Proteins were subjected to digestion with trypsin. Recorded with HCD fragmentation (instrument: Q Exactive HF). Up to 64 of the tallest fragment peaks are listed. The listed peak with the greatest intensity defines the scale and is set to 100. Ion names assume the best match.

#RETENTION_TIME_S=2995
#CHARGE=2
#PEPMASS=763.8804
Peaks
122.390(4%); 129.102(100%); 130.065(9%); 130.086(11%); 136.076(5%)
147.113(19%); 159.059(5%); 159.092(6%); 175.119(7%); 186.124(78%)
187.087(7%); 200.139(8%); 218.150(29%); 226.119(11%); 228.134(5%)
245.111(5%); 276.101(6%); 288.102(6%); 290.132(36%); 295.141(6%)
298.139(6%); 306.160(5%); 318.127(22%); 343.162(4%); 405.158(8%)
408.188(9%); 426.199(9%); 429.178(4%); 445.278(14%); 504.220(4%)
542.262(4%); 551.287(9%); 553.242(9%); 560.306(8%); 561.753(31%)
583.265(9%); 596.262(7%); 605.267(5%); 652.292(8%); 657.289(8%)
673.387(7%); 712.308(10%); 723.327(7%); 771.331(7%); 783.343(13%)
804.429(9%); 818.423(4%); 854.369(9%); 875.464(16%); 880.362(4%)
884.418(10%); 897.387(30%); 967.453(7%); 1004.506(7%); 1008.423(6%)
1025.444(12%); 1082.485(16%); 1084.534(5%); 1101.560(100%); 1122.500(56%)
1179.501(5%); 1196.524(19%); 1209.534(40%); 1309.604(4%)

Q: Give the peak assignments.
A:
  147.11 y1 +K
  218.15 y2 +A
  445.28 y4 +NI
  560.31 y5 +D
  673.39 y6 +L
  804.43 y7 +M
  875.46 y8 +A
  1004.51 y9 +E
  1101.56 y10 +P
  551.29 y10(2+)
  426.20 b4
  652.29 b6 +PE
  723.33 b7 +A
  854.37 b8 +M
  967.45 b9 +L
  1082.49 b10 +D
  1196.52 b11 +N
  1309.60 b12 +I
  129.10 y1-H2O
  130.09 y1-NH3
  200.14 y2-H2O
  1084.53 y10-NH3
  408.19 b4-H2O
  1179.50 b11-NH3
  298.14 internal PEA
  343.16 internal LDN
  429.18 internal PEAM
  542.26 internal PEAML
  657.29 internal PEAMLD

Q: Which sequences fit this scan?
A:
#1 [Gln->pyro-Glu]-QEGKPEAMLDNIAK - 99%
Likely co-fragmented peptide: MWSPQNAENYMR, charge 2, m/z 763.83; its peaks: y1 175.12, y2 306.16, b2 318.13, b3 405.16, y4 583.27, y5 712.31, y6 783.34, y7 897.39, y8 1025.44, y9 1122.50, y10 1209.53